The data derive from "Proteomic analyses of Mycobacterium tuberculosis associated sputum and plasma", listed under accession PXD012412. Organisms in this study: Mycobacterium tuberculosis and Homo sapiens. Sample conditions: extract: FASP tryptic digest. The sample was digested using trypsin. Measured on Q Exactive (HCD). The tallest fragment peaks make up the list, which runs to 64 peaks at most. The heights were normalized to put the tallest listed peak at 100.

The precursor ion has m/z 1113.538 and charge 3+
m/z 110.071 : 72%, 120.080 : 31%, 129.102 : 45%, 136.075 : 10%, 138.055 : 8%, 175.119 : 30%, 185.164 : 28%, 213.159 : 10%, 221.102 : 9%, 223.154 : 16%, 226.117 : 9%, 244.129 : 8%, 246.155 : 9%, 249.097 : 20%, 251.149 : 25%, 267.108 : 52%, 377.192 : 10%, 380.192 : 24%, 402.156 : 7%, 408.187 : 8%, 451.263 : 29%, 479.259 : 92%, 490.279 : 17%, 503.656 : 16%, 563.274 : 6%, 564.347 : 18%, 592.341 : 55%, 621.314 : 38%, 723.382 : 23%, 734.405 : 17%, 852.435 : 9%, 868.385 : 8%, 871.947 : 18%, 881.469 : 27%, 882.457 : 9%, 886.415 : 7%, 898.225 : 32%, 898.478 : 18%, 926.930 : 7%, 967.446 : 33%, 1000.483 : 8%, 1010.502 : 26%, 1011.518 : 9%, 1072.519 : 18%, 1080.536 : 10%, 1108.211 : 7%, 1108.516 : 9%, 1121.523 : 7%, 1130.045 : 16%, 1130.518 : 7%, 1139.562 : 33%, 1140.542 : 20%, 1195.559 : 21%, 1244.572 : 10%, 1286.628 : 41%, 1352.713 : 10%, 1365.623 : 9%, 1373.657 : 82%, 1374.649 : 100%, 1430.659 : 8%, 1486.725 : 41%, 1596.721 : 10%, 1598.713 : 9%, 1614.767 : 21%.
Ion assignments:
- 175.119: y1+ +R
- 246.155: y2+ +A
- 377.192: y3+ +M
- 490.279: y4+ +L
- 621.314: y5+ +M
- 734.405: y6+ +I
- 881.469: y7+ +F
- 1010.502: y8+ +E
- 1139.562: y9+ +E
- 1286.628: y10+ +F
- 1373.657: y11+ +S
- 1486.725: y12+ +L
- 1614.767: y13+ +Q
- 871.947: y14++ +K
- 1072.519: y18++
- 1130.045: y19++ +D
- 1430.659: y24++
- 213.159: b2+ +VI
- 479.259: b4+ +EH
- 592.341: b5+ +I
- 723.382: b6+ +M
- 852.435: b7+ +E
- 967.446: b8+ +D
- 1080.536: b9+ +L
- 1195.559: b10+ +D
- 1596.721: b14+
- 926.930: b16++ +KQ
- 1121.523: y19-NH3++
- 1365.623: y23-NH3++
- 185.164: a2+
- 451.263: a4+
- 564.347: a5+
- 223.154: internal HI-CO
- 244.129: internal DK
- 249.097: internal EH-H2O
- 251.149: internal HI
- 267.108: internal EH
- 380.192: internal IEH
- 110.071: imm H
- 120.080: imm F
- 1374.649: y11+ isotope
First choice: VIEHIMEDLDTNADKQLSFEEFIMLMAR
Certainty: almost certain, 99%
From protein: Protein S100-A9 (S100A9, P06702) | Protein positions: 58-85 | Taxon: Homo sapiens | Precursor neutral mass: 3337.592 Da